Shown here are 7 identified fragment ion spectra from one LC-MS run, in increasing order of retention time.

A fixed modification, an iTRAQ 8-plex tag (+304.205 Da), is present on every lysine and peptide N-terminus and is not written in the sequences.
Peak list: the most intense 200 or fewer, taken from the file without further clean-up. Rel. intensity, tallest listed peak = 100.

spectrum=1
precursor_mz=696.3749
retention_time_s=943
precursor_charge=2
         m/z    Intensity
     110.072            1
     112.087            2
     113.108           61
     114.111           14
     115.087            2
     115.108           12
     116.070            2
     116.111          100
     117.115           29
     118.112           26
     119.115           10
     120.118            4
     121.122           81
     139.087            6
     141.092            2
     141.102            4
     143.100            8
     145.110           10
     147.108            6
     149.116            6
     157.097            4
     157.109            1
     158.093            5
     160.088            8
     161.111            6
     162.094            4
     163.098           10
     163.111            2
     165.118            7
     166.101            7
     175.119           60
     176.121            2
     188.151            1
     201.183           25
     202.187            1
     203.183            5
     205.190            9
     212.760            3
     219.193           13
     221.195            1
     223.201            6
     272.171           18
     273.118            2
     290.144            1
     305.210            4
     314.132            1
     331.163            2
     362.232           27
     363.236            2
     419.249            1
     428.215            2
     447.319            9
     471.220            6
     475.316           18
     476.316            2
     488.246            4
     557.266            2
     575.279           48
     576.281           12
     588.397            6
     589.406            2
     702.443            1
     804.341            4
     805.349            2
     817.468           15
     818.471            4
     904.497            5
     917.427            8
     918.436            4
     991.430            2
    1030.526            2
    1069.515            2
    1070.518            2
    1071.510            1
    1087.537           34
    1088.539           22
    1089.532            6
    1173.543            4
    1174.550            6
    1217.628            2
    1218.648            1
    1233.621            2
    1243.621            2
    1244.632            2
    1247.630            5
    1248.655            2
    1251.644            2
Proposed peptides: {"GIINDSPTDR": 0.99}
Ion assignments: 175.119 y1 | 290.144 y2 | 488.246 y4 | 575.279 y5 | 804.341 y7 | 917.427 y8 | 1030.526 y9 | 362.232 b1 | 475.316 b2 | 588.397 b3 | 702.443 b4 | 817.468 b5 | 904.497 b6 | 1217.628 b9 | 157.109 y1-H2O | 158.093 y1-NH3 | 273.118 y2-NH3 | 471.220 y4-NH3 | 557.266 y5-H2O | 447.319 a2 | 314.132 internal PTD | 112.087 immonium R-NH3 | 305.210 cleaved tag | 113.108 reporter | 114.111 reporter | 115.108 reporter | 116.111 reporter | 117.115 reporter | 118.112 reporter | 119.115 reporter | 120.118 reporter | 121.122 reporter | 176.121 y1 M+1 | 363.236 b1 M+1 | 476.316 b2 M+1 | 576.281 y5 M+1 | 589.406 b3 M+1 | 805.349 y7 M+1 | 818.471 b5 M+1 | 918.436 y8 M+1

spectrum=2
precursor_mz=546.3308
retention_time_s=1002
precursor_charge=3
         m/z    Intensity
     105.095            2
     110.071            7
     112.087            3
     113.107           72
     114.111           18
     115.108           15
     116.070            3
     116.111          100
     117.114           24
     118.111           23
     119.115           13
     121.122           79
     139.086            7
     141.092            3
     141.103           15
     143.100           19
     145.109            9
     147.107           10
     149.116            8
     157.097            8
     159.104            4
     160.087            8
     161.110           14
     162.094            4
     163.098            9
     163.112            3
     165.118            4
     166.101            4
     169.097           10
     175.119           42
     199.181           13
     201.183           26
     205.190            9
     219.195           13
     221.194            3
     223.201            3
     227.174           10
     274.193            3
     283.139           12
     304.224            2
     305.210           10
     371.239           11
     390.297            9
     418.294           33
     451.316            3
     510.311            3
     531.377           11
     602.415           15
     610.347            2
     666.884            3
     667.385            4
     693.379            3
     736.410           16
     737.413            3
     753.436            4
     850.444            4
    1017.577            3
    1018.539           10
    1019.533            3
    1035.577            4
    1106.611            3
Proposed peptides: {"IIAPANPERPVR": 0.99}
Ion assignments: 175.119 y1 | 274.193 y2 | 371.239 y3 | 753.436 y6 | 1035.577 y9 | 1106.611 y10 | 610.347 y11^2+ | 418.294 b1 | 531.377 b2 | 602.415 b3 | 510.311 y4-NH3 | 736.410 y6-NH3 | 850.444 y7-NH3 | 1017.577 y9-H2O | 1018.539 y9-NH3 | 390.297 a1 | 283.139 internal PAN | 112.087 immonium R-NH3 | 305.210 cleaved tag | 113.107 reporter | 114.111 reporter | 115.108 reporter | 116.111 reporter | 117.114 reporter | 118.111 reporter | 119.115 reporter | 121.122 reporter | 737.413 y6-NH3 M+1

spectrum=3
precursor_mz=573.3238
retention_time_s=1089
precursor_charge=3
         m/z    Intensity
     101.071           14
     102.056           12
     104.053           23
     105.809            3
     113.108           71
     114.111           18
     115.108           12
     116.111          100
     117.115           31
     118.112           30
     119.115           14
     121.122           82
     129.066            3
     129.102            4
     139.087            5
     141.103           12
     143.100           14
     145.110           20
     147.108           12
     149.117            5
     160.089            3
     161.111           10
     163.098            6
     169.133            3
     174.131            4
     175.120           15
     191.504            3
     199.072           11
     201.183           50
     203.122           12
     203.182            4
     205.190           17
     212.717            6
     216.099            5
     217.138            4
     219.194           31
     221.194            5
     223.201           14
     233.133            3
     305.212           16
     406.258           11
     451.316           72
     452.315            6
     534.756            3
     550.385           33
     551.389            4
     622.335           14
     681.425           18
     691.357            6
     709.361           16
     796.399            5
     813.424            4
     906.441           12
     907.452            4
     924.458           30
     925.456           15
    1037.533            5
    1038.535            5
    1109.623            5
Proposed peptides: {"TSESSQLMVK": 0.99}
Ion assignments: 451.316 y1 | 550.385 y2 | 681.425 y3 | 406.258 b1 | 622.335 b3 | 709.361 b4 | 796.399 b5 | 924.458 b6 | 1037.533 b7 | 691.357 b4-H2O | 906.441 b6-H2O | 216.099 internal SQ | 101.071 immonium Q | 102.056 immonium E | 104.053 immonium M | 305.212 cleaved tag | 113.108 reporter | 114.111 reporter | 115.108 reporter | 116.111 reporter | 117.115 reporter | 118.112 reporter | 119.115 reporter | 121.122 reporter | 452.315 y1 M+1 | 551.389 y2 M+1 | 907.452 b6-H2O M+1 | 925.456 b6 M+1 | 1038.535 b7 M+1

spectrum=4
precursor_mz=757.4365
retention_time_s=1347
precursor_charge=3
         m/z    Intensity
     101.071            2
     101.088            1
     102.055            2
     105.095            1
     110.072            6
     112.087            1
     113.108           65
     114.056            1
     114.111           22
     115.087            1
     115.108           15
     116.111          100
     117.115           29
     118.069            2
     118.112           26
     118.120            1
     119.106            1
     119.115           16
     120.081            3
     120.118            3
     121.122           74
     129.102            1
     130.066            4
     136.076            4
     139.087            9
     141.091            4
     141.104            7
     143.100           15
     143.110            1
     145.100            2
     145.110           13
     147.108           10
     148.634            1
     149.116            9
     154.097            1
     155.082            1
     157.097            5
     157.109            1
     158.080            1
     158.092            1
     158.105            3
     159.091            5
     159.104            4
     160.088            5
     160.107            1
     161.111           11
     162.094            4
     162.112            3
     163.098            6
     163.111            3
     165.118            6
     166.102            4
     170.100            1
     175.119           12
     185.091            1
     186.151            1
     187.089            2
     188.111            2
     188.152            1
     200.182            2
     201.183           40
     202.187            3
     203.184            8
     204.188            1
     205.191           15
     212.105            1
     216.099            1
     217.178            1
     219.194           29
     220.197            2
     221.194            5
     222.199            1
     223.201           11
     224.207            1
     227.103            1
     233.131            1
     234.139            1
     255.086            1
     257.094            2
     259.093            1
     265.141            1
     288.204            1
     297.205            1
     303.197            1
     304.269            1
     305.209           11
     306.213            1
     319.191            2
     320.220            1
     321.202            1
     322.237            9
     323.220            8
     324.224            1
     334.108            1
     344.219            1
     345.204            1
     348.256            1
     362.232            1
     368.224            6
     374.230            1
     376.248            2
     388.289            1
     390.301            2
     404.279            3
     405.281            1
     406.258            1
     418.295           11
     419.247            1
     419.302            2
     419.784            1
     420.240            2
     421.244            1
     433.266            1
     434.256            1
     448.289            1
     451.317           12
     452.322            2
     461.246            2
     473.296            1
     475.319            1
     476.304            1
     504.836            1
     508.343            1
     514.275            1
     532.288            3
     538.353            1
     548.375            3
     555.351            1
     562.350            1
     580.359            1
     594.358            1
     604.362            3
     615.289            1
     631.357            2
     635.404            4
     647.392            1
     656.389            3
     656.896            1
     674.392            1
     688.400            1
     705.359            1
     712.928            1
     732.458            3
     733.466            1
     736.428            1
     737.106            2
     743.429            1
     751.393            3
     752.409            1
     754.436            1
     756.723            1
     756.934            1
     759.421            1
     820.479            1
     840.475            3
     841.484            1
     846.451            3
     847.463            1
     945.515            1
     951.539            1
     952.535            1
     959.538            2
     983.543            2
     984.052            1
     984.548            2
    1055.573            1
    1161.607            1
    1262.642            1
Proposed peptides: {"TKGLTSDLSQVAGSAAR": 0.90}
Ion assignments: 175.119 y1 | 159.104 y3^2+ | 461.246 y5 | 532.288 y6 | 631.357 y7 | 759.421 y8 | 846.451 y9 | 959.538 y10 | 1161.607 y12 | 1262.642 y13 | 406.258 b1 | 419.784 b2^2+ | 504.836 b4^2+ | 555.351 b5^2+ | 656.389 b7^2+ | 712.928 b8^2+ | 820.479 b10^2+ | 157.109 y1-H2O | 158.092 y1-NH3 | 514.275 y6-H2O | 647.392 b7-H2O^2+ | 101.071 immonium Q | 112.087 immonium R-NH3 | 113.108 reporter | 114.111 reporter | 115.108 reporter | 116.111 reporter | 117.115 reporter | 118.112 reporter | 118.120 reporter | 119.106 reporter | 119.115 reporter | 120.118 reporter | 121.122 reporter | 656.896 b7^2+ M+1

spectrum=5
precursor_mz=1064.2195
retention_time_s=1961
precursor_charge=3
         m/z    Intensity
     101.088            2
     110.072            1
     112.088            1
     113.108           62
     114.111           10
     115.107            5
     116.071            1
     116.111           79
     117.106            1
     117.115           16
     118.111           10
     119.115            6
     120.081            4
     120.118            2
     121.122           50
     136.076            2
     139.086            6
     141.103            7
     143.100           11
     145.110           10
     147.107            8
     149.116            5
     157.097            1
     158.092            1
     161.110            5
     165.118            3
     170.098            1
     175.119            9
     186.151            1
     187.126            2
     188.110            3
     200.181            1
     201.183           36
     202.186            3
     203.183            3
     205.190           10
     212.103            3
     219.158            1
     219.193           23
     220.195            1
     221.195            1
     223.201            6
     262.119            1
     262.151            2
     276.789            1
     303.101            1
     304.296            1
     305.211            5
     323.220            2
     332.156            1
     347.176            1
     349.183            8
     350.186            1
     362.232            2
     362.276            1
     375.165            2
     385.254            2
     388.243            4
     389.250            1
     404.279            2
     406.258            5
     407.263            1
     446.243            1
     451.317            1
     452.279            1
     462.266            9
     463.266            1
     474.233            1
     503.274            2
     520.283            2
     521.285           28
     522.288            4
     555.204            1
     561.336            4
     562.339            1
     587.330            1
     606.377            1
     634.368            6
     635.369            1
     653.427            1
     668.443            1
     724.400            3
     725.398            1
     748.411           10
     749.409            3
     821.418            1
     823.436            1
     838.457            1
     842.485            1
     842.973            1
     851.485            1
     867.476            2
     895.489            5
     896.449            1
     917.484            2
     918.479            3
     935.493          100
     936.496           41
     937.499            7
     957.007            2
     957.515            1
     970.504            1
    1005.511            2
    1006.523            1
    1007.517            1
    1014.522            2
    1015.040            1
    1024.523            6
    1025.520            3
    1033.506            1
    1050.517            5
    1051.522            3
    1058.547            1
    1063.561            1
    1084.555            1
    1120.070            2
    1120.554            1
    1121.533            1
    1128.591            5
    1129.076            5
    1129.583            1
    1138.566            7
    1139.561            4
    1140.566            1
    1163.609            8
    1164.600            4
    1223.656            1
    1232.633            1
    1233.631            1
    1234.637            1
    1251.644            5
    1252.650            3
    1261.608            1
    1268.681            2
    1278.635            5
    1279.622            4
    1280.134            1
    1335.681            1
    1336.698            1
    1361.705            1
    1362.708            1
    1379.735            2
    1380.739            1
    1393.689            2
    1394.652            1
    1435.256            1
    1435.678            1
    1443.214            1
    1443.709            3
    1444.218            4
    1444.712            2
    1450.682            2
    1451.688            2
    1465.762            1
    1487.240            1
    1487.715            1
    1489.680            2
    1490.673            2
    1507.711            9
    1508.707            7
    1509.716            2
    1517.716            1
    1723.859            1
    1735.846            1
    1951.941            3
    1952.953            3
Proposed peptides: {"TDLNFENLKGGDDLDPNYVLSSR": 0.99}
Ion assignments: 175.119 y1 | 262.151 y2 | 349.183 y3 | 462.266 y4 | 561.336 y5 | 724.400 y6 | 935.493 y8 | 1050.517 y9 | 1163.609 y10 | 1278.635 y11 | 1450.682 y13 | 1507.711 y14 | 970.504 y15^2+ | 1335.681 y21^2+ | 406.258 b1 | 521.285 b2 | 634.368 b3 | 748.411 b4 | 895.489 b5 | 1024.523 b6 | 1138.566 b7 | 1251.644 b8 | 842.485 b9^2+ | 957.007 b12^2+ | 1014.522 b13^2+ | 1128.591 b15^2+ | 158.092 y1-NH3 | 332.156 y3-NH3 | 821.418 y7-NH3 | 917.484 y8-H2O | 918.479 y8-NH3 | 1033.506 y9-NH3 | 1261.608 y11-NH3 | 1489.680 y14-H2O | 1490.673 y14-NH3 | 503.274 b2-H2O | 1120.554 b7-H2O | 1121.533 b7-NH3 | 1233.631 b8-H2O | 1005.511 b13-H2O^2+ | 1120.070 b15-NH3^2+ | 606.377 a3 | 1223.656 a8 | 1058.547 parent-NH3^3+ | 212.103 internal PN | 262.119 internal NF | 375.165 internal PNY | 474.233 internal PNYV | 112.088 immonium R-NH3 | 136.076 immonium Y | 305.211 cleaved tag | 113.108 reporter | 114.111 reporter | 115.107 reporter | 116.111 reporter | 117.106 reporter | 117.115 reporter | 118.111 reporter | 119.115 reporter | 120.118 reporter | 121.122 reporter | 350.186 y3 M+1 | 407.263 b1 M+1 | 463.266 y4 M+1 | 522.288 b2 M+1 | 562.339 y5 M+1 | 635.369 b3 M+1 | 725.398 y6 M+1 | 749.409 b4 M+1 | 936.496 y8 M+1 | 937.499 y8 M+2 | 957.515 b12^2+ M+1 | 1025.520 b6 M+1 | 1051.522 y9 M+1 | 1139.561 b7 M+1 | 1140.566 b7 M+2 | 1234.637 b8-H2O M+1 | 1252.650 b8 M+1 | 1451.688 y13 M+1 | 1508.707 y14 M+1 | 1509.716 y14 M+2

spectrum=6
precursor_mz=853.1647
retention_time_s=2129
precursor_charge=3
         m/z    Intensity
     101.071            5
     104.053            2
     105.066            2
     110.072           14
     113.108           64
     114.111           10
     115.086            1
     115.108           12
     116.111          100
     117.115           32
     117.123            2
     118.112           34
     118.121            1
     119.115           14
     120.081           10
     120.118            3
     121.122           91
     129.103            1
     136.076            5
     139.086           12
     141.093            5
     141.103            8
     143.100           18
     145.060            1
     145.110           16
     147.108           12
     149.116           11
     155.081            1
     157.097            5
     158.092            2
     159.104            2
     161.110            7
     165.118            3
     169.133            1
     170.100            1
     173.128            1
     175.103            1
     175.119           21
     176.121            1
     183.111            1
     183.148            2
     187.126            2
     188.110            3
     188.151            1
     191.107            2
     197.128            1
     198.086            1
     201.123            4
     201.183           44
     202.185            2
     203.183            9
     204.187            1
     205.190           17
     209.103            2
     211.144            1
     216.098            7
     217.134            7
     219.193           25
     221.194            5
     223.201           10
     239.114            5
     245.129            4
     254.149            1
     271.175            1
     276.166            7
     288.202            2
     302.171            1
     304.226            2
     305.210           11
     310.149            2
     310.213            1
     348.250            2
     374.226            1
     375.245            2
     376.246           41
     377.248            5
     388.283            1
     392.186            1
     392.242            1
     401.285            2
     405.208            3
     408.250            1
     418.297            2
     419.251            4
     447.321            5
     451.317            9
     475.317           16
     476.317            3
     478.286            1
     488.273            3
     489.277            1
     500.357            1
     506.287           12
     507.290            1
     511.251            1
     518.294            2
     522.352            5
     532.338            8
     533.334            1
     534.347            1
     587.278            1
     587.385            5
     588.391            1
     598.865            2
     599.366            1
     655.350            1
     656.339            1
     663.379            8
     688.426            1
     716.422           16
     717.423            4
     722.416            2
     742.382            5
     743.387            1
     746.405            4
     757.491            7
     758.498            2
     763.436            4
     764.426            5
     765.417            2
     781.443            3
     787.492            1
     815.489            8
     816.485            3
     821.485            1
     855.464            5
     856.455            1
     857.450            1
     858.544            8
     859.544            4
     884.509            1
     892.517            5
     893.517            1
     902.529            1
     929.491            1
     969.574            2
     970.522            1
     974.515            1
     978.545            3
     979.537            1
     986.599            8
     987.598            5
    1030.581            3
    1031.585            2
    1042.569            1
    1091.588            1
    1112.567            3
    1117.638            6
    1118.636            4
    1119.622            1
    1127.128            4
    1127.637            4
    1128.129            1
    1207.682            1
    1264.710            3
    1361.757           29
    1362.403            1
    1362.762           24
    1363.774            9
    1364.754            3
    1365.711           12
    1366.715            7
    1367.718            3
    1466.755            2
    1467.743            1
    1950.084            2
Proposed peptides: {"AVGMTKPFMQTGISVLLR": 0.99}
Ion assignments: 175.119 y1 | 288.202 y2 | 401.285 y3 | 500.357 y4 | 587.385 y5 | 757.491 y7 | 858.544 y8 | 986.599 y9 | 1117.638 y10 | 1264.710 y11 | 1361.757 y12 | 376.246 b1 | 475.317 b2 | 532.338 b3 | 663.379 b4 | 764.426 b5 | 598.865 b6^2+ | 158.092 y1-NH3 | 271.175 y2-NH3 | 969.574 y9-NH3 | 1127.128 b16-NH3^2+ | 348.250 a1 | 447.321 a2 | 722.416 internal GMTK | 101.071 immonium Q | 104.053 immonium M | 305.210 cleaved tag | 113.108 reporter | 114.111 reporter | 115.108 reporter | 116.111 reporter | 117.115 reporter | 118.112 reporter | 118.121 reporter | 119.115 reporter | 120.118 reporter | 121.122 reporter | 176.121 y1 M+1 | 377.248 b1 M+1 | 476.317 b2 M+1 | 588.391 y5 M+1 | 599.366 b6^2+ M+1 | 758.498 y7 M+1 | 859.544 y8 M+1 | 987.598 y9 M+1 | 1118.636 y10 M+1 | 1127.637 b16-NH3^2+ M+1 | 1128.129 b16-NH3^2+ M+2 | 1362.762 y12 M+1 | 1363.774 y12 M+2
Likely also present: NSPLVSQLSLYDIAHTPGVAADLSHIETR, charge 4, m/z 852.96; its peaks: 276.166 y2 | 405.208 y3 | 506.287 b2 | 518.294 y4 | 655.350 y5 | 716.422 b4 | 742.382 y6 | 815.489 b5 | 855.464 y7 | 1030.581 b7 | 1112.567 y10 | 1365.711 y13 | 1466.755 y14

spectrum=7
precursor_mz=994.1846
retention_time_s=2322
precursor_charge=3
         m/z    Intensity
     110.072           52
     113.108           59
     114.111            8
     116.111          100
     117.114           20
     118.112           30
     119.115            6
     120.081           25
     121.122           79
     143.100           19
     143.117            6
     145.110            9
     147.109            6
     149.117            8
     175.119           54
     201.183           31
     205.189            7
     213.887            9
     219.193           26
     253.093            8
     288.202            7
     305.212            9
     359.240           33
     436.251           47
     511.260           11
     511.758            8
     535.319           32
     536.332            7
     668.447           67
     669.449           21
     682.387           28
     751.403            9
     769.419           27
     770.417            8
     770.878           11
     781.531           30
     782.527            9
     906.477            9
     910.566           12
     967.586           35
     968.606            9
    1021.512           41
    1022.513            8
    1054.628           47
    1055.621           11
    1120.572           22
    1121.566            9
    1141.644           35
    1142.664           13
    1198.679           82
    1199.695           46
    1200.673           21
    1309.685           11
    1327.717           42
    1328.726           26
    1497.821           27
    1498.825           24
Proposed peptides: {"MVFSHDVSEFGLEGSSGELPLVAIR": 0.99}
Ion assignments: 175.119 y1 | 288.202 y2 | 359.240 y3 | 668.447 y6 | 781.531 y7 | 910.566 y8 | 967.586 y9 | 1054.628 y10 | 1141.644 y11 | 1198.679 y12 | 1327.717 y13 | 1497.821 y15 | 436.251 b1 | 535.319 b2 | 682.387 b3 | 769.419 b4 | 906.477 b5 | 1021.512 b6 | 511.260 b6^2+ | 1120.572 b7 | 770.878 b11^2+ | 1309.685 y13-H2O | 751.403 b4-H2O | 253.093 internal HD | 110.072 immonium H | 305.212 cleaved tag | 113.108 reporter | 114.111 reporter | 116.111 reporter | 117.114 reporter | 118.112 reporter | 119.115 reporter | 121.122 reporter | 511.758 b6^2+ M+1 | 669.449 y6 M+1 | 770.417 b4 M+1 | 782.527 y7 M+1 | 1022.513 b6 M+1 | 1121.566 b7 M+1 | 1328.726 y13 M+1 | 1498.825 y15 M+1

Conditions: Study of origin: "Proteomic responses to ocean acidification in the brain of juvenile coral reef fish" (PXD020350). Material from Acanthochromis polyacanthus was analysed. Recorded for this sample: material: whole brain; time: juvenile, 5 weeks old; extract: protein, tryptic peptides, SCX fractionated; mixed channels: control and elevated CO2 (short-term, long-term, inter-generational) for sensitive and tolerant parental phenotypes. Proteins were digested with trypsin. The spectra were recorded on Q Exactive HF.